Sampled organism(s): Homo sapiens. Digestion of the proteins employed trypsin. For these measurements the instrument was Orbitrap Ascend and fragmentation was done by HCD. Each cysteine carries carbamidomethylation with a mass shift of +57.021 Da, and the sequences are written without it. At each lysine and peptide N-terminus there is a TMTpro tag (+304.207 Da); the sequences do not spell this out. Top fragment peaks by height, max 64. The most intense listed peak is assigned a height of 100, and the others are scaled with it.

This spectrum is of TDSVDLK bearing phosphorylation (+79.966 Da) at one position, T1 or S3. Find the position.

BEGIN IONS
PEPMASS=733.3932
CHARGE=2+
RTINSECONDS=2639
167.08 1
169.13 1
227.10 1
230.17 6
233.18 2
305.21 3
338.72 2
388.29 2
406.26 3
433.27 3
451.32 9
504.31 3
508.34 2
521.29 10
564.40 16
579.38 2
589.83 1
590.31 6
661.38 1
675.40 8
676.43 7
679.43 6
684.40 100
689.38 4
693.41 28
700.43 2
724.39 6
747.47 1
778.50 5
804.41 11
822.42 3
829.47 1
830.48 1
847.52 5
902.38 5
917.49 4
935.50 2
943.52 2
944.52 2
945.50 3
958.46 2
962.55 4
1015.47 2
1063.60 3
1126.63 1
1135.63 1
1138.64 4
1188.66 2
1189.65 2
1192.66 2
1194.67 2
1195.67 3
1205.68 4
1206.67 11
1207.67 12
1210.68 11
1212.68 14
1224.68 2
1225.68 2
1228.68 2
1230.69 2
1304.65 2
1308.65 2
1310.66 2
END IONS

Site assignment: S3 (TDS[Phospho]VDLK). When tested against b1 at 406.26, b2 at 521.29 and y5 at 945.50, the placement at S3 holds and the placement at T1 does not.

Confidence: confident
Peaks accounted for:
  451.32 y1
  564.40 y2
  679.43 y3
  778.50 y4
  945.50 y5
  406.26 b1
  521.29 b2
  902.38 b5
  1015.47 b6
  847.52 y5-H3PO4
  962.55 y6-H3PO4
  590.31 b3-H3PO4
  689.38 b4-H3PO4
  804.41 b5-H3PO4
  917.49 b6-H3PO4
  684.40 parent-H3PO4²⁺
  724.39 parent-H2O²⁺
  305.21 tag ion